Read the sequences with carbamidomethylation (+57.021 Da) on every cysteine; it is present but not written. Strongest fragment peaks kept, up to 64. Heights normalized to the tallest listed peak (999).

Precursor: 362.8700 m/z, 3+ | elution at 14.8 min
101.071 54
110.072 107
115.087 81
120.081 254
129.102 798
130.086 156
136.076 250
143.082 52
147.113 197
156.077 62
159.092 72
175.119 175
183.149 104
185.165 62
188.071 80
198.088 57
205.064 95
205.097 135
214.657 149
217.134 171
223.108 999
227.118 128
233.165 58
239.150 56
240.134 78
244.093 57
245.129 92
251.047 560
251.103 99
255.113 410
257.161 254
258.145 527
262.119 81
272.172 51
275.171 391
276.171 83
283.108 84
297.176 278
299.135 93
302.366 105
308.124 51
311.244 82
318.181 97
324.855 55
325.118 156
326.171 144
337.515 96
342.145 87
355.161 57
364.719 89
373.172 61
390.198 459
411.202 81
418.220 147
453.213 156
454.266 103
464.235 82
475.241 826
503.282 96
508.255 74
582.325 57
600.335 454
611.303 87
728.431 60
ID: NPFKPIDQK
Est. probability: 0.99
PTMs: none | Formula: C50H79N13O14 | Theoretical neutral mass: 1085.5869 Da | Matched intensity: 38% | Precursor neutral mass: 1085.588 Da
Fragment ions: y1 at 147.11, y2 at 275.17, y3 at 390.20, y4 at 503.28, y5 at 600.34, y6 at 728.43, y6(2+) at 364.72, y8(3+) at 324.86, y1-H2O at 129.10, y1-NH3 at 130.09, y2-H2O at 257.16, y2-NH3 at 258.15, y3-NH3 at 373.17, y5-H2O at 582.33, b3-NH3 at 342.15, PID internal at 326.17, KPID internal at 454.27, Q immonium at 101.07, F immonium at 120.08

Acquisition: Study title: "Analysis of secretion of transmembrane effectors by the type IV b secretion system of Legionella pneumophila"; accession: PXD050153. The biological material was derived from Legionella pneumophila. The sample was digested using trypsin. Precursors were fragmented using HCD; instrument: Q Exactive.